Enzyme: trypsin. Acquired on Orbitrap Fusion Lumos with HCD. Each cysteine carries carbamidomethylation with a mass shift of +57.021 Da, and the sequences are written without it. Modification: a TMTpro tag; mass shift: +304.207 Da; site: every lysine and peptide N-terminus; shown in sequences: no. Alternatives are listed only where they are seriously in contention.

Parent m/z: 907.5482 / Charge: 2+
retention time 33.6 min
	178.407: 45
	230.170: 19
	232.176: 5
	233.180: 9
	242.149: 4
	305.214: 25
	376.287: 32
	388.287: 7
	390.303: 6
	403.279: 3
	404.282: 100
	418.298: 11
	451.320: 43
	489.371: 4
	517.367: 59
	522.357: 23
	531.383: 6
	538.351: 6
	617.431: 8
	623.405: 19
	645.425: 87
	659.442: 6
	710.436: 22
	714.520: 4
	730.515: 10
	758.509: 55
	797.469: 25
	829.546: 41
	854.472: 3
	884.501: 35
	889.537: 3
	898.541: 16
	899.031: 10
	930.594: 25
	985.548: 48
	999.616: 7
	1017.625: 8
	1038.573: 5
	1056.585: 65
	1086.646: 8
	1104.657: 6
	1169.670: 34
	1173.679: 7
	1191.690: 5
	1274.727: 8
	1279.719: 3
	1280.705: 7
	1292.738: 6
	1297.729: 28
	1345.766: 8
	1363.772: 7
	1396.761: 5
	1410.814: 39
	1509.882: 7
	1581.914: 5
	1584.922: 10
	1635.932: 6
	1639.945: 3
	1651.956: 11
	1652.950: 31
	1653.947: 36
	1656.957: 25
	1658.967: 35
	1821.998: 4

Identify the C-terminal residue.
Lysine, K.

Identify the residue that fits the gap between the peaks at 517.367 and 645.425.
A difference of 128.058 is observed; it matches glutamine (Q), residue mass 128.059.

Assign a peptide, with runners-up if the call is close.
VIQIATSSSTAK (confident)

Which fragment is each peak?
m/z 242.149: IQ internal
m/z 305.214: whole tag
m/z 376.287: a1
m/z 404.282: b1
m/z 451.320: y1
m/z 489.371: a2
m/z 517.367: b2
m/z 522.357: y2
m/z 617.431: a3
m/z 623.405: y3
m/z 645.425: b3
m/z 710.436: y4
m/z 730.515: a4
m/z 758.509: b4
m/z 797.469: y5
m/z 829.546: b5
m/z 884.501: y6
m/z 898.541: prec-H2O^2
m/z 899.031: prec-NH3^2
m/z 930.594: b6
m/z 985.548: y7
m/z 999.616: b7-H2O
m/z 1017.625: b7
m/z 1038.573: y8-H2O
m/z 1056.585: y8
m/z 1086.646: b8-H2O
m/z 1104.657: b8
m/z 1169.670: y9
m/z 1173.679: b9-H2O
m/z 1191.690: b9
m/z 1274.727: b10-H2O
m/z 1279.719: y10-H2O
m/z 1280.705: y10-NH3
m/z 1292.738: b10
m/z 1297.729: y10
m/z 1345.766: b11-H2O
m/z 1363.772: b11
m/z 1410.814: y11

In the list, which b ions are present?
b1, b2, b3, b4, b5, b6, b7, b8, b9, b10 and b11.